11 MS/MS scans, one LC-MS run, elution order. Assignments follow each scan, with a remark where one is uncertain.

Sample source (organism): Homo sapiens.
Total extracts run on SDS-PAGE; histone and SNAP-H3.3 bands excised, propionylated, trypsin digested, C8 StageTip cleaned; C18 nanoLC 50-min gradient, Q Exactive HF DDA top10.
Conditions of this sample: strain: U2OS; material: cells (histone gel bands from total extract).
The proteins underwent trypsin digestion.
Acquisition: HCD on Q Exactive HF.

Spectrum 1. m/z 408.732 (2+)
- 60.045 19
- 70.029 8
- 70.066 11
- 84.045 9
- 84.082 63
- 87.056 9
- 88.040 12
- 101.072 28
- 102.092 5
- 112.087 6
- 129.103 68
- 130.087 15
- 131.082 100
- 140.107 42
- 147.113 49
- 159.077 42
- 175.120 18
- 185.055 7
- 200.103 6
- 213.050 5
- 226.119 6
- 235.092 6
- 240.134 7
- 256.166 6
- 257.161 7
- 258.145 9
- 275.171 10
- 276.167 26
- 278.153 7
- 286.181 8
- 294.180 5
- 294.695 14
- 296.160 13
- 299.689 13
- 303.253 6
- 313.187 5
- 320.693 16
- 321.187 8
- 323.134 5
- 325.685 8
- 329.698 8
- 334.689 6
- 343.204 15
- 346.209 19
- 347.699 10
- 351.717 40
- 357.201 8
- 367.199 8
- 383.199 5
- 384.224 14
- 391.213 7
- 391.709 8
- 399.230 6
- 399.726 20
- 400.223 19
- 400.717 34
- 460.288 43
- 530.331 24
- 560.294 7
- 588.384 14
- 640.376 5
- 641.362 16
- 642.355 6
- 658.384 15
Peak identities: 147.113: y1+; 275.171: y2+; 346.209: y3+; 530.331: y4+; 658.384: y5+; 329.698: y5++; 159.077: b2+; 129.103: y1-H2O+; 130.087: y1-NH3+; 257.161: y2-H2O+; 258.145: y2-NH3+; 641.362: y5-NH3+; 321.187: y5-NH3++; 60.045: a1+; 131.082: a2+; 399.726: precursor-H2O++; 400.223: precursor-NH3++; 384.224: internal AQK[Propionyl]; 84.045: Q-NH3 immonium; 84.082: K-NH3 immonium; 101.072: Q immonium
Likeliest peptide: SAQK[Propionyl]AQK
Confidence: very likely

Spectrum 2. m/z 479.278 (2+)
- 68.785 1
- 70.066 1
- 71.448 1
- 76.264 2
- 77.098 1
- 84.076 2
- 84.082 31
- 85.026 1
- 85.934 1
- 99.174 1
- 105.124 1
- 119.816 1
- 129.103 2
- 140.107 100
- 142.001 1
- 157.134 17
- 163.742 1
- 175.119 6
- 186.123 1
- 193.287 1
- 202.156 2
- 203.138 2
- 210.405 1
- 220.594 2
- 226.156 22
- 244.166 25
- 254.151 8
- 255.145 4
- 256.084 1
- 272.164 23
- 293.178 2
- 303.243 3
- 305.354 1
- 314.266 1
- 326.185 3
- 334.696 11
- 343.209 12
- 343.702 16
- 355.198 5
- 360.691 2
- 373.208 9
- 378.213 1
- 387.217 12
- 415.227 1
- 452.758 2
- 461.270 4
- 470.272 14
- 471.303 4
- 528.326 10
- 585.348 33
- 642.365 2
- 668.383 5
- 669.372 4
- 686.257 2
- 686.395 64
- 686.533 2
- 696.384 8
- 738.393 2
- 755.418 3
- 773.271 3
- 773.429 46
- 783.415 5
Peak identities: 175.119: y1+; 343.209: y3+; 471.303: y4+; 528.326: y5+; 585.348: y6+; 293.178: y6++; 773.429: y8+; 387.217: y8++; 272.164: b2+; 373.208: b3+; 255.145: y2-NH3+; 326.185: y3-NH3+; 669.372: y7-NH3+; 755.418: y8-H2O+; 378.213: y8-H2O++; 254.151: b2-H2O+; 355.198: b3-H2O+; 668.383: b7-H2O+; 334.696: b7-H2O++; 157.134: a1+; 244.166: a2+; 470.272: precursor-H2O++; 186.123: internal GK; 70.066: P immonium; 84.082: K-NH3 immonium
Likeliest peptide: K[Propionyl]STGGKAPR
Confidence: very likely

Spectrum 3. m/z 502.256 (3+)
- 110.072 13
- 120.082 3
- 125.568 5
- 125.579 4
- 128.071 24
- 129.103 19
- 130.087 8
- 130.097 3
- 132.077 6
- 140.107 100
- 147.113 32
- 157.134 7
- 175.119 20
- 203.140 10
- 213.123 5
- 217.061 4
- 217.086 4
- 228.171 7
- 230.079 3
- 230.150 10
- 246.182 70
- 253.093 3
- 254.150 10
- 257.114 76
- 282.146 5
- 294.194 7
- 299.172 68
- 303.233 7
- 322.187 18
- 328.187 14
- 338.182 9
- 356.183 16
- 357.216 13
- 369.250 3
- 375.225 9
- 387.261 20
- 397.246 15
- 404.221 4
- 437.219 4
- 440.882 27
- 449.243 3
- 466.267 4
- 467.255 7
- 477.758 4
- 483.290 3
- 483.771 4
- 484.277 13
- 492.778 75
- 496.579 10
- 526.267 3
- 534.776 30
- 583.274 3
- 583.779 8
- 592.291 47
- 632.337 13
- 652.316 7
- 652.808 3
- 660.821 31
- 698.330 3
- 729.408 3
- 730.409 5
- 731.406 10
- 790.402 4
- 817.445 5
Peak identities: 175.119: y1+; 404.221: y6++; 477.758: y7++; 534.776: y8++; 592.291: y9++; 660.821: y10++; 440.882: y10+++; 322.187: b2+; 437.219: b3+; 698.330: b5+; 790.402: y6-NH3+; 526.267: y8-NH3++; 583.779: y9-NH3++; 157.134: a1+; 294.194: a2+; 496.579: precursor-NH3+++; 110.072: H immonium; 120.082: F immonium
Likeliest peptide: K[Propionyl]HDNFPHNQRR
Confidence: very likely

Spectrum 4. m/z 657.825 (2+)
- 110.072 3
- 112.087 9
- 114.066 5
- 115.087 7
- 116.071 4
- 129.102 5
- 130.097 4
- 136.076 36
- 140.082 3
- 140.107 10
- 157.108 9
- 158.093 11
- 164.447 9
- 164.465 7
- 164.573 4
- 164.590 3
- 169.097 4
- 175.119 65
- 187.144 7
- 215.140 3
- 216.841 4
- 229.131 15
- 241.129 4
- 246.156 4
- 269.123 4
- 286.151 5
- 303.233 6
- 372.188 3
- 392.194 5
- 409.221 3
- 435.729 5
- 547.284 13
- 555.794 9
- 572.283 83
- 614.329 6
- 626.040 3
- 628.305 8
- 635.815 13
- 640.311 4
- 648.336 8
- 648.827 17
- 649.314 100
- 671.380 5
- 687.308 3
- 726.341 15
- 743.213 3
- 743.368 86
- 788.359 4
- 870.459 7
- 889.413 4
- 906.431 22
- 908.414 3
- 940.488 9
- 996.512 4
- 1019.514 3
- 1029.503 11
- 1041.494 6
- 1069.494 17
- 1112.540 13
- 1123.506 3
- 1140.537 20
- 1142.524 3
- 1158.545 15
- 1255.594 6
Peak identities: 175.119: y1+; 246.156: y2+; 409.221: y3+; 572.283: y4+; 687.308: y5+; 788.359: y6+; 1029.503: y8+; 1158.545: y9+; 286.151: b2+; 743.368: b6+; 372.188: b6++; 906.431: b7+; 1069.494: b8+; 1140.537: b9+; 157.108: y1-H2O+; 158.093: y1-NH3+; 229.131: y2-NH3+; 392.194: y3-NH3+; 269.123: b2-NH3+; 726.341: b6-NH3+; 889.413: b7-NH3+; 1123.506: b9-NH3+; 1041.494: a8+; 1112.540: a9+; 649.314: precursor-NH3++; 112.087: R-NH3 immonium; 136.076: Y immonium
Likeliest peptide: REGK[Propionyl]TDYYAR
Confidence: very likely

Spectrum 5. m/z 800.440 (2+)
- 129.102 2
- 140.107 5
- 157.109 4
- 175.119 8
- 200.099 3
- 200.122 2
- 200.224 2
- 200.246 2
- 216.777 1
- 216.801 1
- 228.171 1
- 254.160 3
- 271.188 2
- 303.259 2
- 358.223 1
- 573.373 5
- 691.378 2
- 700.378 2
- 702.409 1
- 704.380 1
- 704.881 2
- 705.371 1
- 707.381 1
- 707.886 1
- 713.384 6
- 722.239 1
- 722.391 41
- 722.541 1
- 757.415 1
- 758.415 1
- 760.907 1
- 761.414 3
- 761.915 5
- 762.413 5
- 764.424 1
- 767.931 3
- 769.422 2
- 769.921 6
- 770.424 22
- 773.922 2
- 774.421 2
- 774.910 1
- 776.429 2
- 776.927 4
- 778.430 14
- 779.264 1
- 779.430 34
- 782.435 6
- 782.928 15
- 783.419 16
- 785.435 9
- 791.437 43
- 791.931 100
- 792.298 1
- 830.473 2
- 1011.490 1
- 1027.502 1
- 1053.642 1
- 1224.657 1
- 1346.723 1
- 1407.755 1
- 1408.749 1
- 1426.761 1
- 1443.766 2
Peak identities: 175.119: y1+; 573.373: y4+; 702.409: y5+; 830.473: y6+; 1346.723: y10+; 1443.766: y11+; 722.391: y11++; 254.160: b2+; 1027.502: b8+; 713.384: b11++; 157.109: y1-H2O+; 1426.761: y11-NH3+; 1407.755: b11-H2O+; 1408.749: b11-NH3+; 704.380: b11-H2O++; 704.881: b11-NH3++; 791.437: precursor-H2O++; 791.931: precursor-NH3++
Likeliest peptide: RPSSWRQEK[Propionyl]ITR
Confidence: very likely

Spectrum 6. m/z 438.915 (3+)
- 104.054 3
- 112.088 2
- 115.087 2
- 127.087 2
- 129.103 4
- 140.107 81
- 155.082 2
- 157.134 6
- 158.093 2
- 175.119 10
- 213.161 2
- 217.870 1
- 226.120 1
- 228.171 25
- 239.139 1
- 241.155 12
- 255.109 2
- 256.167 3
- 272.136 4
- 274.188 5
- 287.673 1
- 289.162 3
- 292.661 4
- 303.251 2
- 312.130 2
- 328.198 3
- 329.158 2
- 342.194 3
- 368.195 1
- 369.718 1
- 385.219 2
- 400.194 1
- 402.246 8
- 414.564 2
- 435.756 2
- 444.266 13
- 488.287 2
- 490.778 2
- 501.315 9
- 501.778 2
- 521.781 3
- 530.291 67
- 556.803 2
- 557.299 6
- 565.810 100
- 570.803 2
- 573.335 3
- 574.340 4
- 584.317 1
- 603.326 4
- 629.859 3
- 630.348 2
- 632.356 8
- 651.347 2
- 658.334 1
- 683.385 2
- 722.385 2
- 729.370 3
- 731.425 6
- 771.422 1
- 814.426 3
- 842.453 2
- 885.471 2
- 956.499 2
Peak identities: 175.119: y1+; 289.162: y2+; 402.246: y3+; 501.315: y4+; 632.356: y5+; 731.425: y6+; 444.266: y7++; 501.778: y8++; 530.291: y9++; 565.810: y10++; 256.167: b2+; 584.317: b5+; 292.661: b5++; 683.385: b6+; 342.194: b6++; 814.426: b7+; 158.093: y1-NH3+; 272.136: y2-NH3+; 385.219: y3-NH3+; 435.756: y7-NH3++; 521.781: y9-NH3++; 556.803: y10-H2O++; 557.299: y10-NH3++; 239.139: b2-NH3+; 157.134: a1+; 228.171: a2+; 213.161: internal VL; 329.158: internal GDR; 400.194: internal AGDR; 104.054: M immonium; 112.088: R-NH3 immonium
Likeliest peptide: K[Propionyl]AGDRVMVLNR
Confidence: likely
Alternatives: [Propionyl]-KAGDRVMVLNR, long shot
The peaks do not settle the modification site.

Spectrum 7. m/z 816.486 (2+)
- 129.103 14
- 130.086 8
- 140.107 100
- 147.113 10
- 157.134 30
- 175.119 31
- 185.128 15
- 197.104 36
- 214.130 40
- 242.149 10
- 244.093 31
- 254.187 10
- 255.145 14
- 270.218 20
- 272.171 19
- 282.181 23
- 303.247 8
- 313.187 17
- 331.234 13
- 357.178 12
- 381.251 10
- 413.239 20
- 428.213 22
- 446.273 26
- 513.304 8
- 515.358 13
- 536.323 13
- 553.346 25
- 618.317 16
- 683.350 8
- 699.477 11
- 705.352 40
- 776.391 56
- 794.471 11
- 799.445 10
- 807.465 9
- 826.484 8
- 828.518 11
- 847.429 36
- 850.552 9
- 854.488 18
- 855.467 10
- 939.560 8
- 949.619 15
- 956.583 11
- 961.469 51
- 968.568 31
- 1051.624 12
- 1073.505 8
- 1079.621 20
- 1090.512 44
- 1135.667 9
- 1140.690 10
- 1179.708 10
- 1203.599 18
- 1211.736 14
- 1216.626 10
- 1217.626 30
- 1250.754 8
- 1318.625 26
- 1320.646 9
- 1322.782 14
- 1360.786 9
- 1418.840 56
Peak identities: 175.119: y1+; 272.171: y2+; 553.346: y4+; 850.552: y6+; 949.619: y7+; 1179.708: y9+; 1250.754: y10+; 1418.840: y12+; 214.130: b2+; 683.350: b7+; 1079.621: b10+; 1360.786: b12+; 255.145: y2-NH3+; 536.323: y4-NH3+; 197.104: b2-NH3+; 1051.624: a10+; 413.239: internal EVK[Propionyl]
Likeliest peptide: GRPAATEVK[Propionyl]IPK[Propionyl]PR
Confidence: very likely

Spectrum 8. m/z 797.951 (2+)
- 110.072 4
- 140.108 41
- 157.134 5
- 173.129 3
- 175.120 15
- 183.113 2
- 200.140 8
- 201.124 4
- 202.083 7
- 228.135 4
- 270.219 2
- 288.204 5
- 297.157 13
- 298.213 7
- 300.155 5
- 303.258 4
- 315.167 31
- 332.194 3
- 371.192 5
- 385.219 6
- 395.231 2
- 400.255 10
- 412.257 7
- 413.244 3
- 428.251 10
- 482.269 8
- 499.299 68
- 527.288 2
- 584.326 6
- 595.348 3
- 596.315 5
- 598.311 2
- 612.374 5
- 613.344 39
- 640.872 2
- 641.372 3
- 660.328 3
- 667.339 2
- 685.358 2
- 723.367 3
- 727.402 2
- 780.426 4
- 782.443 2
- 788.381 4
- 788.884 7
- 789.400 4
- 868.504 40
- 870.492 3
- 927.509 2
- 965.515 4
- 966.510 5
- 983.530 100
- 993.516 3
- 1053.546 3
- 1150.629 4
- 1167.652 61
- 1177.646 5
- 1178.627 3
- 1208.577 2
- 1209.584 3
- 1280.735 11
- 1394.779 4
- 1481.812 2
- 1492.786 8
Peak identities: 175.120: y1+; 288.204: y2+; 499.299: y4+; 613.344: y5+; 868.504: y7+; 983.530: y8+; 1167.652: y9+; 584.326: y9++; 1280.735: y10+; 640.872: y10++; 1394.779: y11+; 1481.812: y12+; 201.124: b2+; 315.167: b3+; 428.251: b4+; 612.374: b5+; 727.402: b6+; 385.219: y3-NH3+; 482.269: y4-NH3+; 596.315: y5-NH3+; 966.510: y8-NH3+; 1150.629: y9-NH3+; 183.113: b2-H2O+; 297.157: b3-H2O+; 595.348: b5-NH3+; 780.426: b7-H2O+; 173.129: a2+; 400.255: a4+; 200.140: internal NL-CO; 202.083: internal SN; 228.135: internal NL; 270.219: internal LK[Propionyl]-CO; 298.213: internal LK[Propionyl]; 300.155: internal K[Propionyl]D; 371.192: internal K[Propionyl]DA; 412.257: internal NLK[Propionyl]; 413.244: internal LK[Propionyl]D; 527.288: internal NLK[Propionyl]D; 641.372: y10++ 13C
Likeliest peptide: ISNLK[Propionyl]DAK[Propionyl]NPNLR
Confidence: very likely

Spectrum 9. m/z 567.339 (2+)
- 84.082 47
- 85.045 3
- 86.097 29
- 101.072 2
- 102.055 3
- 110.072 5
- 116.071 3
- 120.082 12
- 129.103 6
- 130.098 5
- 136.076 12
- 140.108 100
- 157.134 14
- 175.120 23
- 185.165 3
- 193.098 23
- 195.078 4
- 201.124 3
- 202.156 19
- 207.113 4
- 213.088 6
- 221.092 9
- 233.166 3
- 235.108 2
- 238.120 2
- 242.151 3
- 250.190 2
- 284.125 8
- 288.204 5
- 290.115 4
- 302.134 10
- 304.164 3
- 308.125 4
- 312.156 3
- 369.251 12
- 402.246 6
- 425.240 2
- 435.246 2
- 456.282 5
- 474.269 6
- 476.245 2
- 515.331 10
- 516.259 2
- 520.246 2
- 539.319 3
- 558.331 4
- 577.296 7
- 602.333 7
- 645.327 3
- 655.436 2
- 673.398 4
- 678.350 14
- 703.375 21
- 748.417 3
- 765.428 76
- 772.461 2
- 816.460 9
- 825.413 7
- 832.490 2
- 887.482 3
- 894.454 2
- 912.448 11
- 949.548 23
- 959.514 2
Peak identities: 175.120: y1+; 288.204: y2+; 402.246: y3+; 515.331: y4+; 765.428: y6+; 949.548: y7+; 369.251: b2+; 456.282: b3+; 157.134: a1+; 558.331: precursor-H2O++; 86.097: L/I immonium; 136.076: Y immonium
Likeliest peptide: K[Propionyl]K[Propionyl]SYLNIR
Confidence: very likely

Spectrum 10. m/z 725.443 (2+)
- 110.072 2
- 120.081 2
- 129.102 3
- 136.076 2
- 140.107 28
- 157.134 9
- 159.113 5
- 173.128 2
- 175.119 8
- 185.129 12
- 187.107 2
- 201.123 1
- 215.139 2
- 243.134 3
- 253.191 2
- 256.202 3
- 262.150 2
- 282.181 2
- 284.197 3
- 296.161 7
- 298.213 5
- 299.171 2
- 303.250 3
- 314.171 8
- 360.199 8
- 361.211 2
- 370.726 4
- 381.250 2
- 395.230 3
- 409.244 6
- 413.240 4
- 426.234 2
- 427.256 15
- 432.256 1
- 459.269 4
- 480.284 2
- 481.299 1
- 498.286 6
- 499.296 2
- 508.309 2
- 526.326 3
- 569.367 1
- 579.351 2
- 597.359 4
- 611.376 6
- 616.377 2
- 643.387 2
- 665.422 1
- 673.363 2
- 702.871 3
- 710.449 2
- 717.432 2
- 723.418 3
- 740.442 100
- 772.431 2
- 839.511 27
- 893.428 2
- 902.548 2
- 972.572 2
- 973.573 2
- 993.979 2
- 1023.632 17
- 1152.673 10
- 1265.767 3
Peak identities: 175.119: y1+; 360.199: y3+; 459.269: y4+; 643.387: y5+; 740.442: y6+; 370.726: y6++; 839.511: y7+; 1023.632: y8+; 1152.673: y9+; 1265.767: y10+; 185.129: b2+; 298.213: b3+; 427.256: b4+; 611.376: b5+; 710.449: b6+; 723.418: y6-NH3+; 409.244: b4-H2O+; 157.134: a2+; 215.139: internal LE-CO; 243.134: internal LE; 256.202: internal K[Propionyl]V-CO; 282.181: internal PK[Propionyl]; 284.197: internal K[Propionyl]V; 296.161: internal EK[Propionyl]-H2O; 314.171: internal EK[Propionyl]; 381.250: internal K[Propionyl]VP; 395.230: internal EK[Propionyl]V-H2O; 413.240: internal EK[Propionyl]V; 526.326: internal LEK[Propionyl]V
Likeliest peptide: LALEK[Propionyl]VPK[Propionyl]VGQR
Confidence: very likely

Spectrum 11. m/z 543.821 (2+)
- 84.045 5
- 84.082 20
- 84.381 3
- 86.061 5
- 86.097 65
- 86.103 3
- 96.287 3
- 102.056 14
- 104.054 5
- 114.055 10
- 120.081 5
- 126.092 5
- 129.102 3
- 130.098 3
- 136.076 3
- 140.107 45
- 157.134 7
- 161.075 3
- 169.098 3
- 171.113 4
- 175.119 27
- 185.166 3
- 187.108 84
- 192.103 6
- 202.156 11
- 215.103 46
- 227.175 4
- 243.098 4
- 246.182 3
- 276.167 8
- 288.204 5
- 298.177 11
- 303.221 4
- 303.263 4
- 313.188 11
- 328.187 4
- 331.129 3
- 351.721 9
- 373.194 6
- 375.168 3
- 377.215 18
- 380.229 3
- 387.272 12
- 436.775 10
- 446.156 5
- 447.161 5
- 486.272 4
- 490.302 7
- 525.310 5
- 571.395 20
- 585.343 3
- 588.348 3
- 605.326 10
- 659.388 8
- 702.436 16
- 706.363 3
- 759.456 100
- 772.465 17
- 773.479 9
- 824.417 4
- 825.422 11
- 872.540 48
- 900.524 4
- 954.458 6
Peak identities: 175.119: y1+; 288.204: y2+; 387.272: y3+; 571.395: y4+; 702.436: y5+; 351.721: y5++; 759.456: y6+; 380.229: y6++; 872.540: y7+; 436.775: y7++; 215.103: b2+; 328.187: b3+; 187.108: a2+; 171.113: internal LG; 486.272: internal LGMK[Propionyl]; 86.097: L/I immonium; 104.054: M immonium
Likeliest peptide: DVLGMK[Propionyl]VLR
Confidence: very likely